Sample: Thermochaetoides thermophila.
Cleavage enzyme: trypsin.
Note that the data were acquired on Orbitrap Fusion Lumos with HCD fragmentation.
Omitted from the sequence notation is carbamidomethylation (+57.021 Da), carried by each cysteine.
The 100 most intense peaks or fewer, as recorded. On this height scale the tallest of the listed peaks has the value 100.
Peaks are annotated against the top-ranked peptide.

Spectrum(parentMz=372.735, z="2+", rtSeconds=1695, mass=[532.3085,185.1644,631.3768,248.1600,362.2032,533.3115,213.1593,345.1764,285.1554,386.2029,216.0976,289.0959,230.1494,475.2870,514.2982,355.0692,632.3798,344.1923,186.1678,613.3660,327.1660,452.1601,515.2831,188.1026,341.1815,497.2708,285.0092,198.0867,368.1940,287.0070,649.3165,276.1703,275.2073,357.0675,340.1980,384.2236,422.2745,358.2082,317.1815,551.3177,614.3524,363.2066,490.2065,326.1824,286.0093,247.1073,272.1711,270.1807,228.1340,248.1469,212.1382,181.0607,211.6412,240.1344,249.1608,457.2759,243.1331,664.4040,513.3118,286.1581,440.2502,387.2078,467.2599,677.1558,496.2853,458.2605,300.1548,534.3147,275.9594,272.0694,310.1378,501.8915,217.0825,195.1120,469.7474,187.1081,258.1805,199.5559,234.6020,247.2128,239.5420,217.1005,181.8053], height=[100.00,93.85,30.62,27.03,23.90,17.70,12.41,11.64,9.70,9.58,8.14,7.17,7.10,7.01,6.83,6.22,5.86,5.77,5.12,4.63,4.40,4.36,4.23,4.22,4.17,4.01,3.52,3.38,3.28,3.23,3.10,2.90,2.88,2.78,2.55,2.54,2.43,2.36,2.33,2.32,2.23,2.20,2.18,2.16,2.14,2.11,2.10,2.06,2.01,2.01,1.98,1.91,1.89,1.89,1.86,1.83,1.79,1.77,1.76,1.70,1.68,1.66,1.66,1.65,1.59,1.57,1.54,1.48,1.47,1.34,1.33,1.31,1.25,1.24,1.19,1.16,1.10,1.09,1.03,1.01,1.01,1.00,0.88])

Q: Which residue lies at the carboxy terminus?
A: K = lysine.

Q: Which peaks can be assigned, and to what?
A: y2 +TK (248.1600); y3 +N (362.2032); y4 +L (475.2870); y5 +G (532.3085); y6 +V (631.3768); b2 +LV (213.1593); b3 +G (270.1807); y2-H2O (230.1494); y3-H2O (344.1923); y3-NH3 (345.1764); y4-H2O (457.2759); y4-NH3 (458.2605); y5-H2O (514.2982); y5-NH3 (515.2831); y6-H2O (613.3660); y6-NH3 (614.3524); a2 (185.1644); internal NT-CO (188.1026); internal NT-H2O (198.0867); internal NT (216.0976); internal LN (228.1340); internal GLN (285.1554); internal VGLN (384.2236); internal GLNT (386.2029); a2 13C (186.1678); internal NT 13C (217.1005); y2 13C (249.1608); internal GLN 13C (286.1581); y3 13C (363.2066); internal GLNT 13C (387.2078); y5 13C (533.3115); y5 13C2 (534.3147); y6 13C (632.3798)

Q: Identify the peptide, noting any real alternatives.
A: LVGLNTK (98%)
Likely interfering peptide: CQYLEFKK/3 at m/z 372.52, with y2 (275.2073); b2 (289.0959); y3 (422.2745); b3 (452.1601); y4 (551.3177); y5 (664.4040)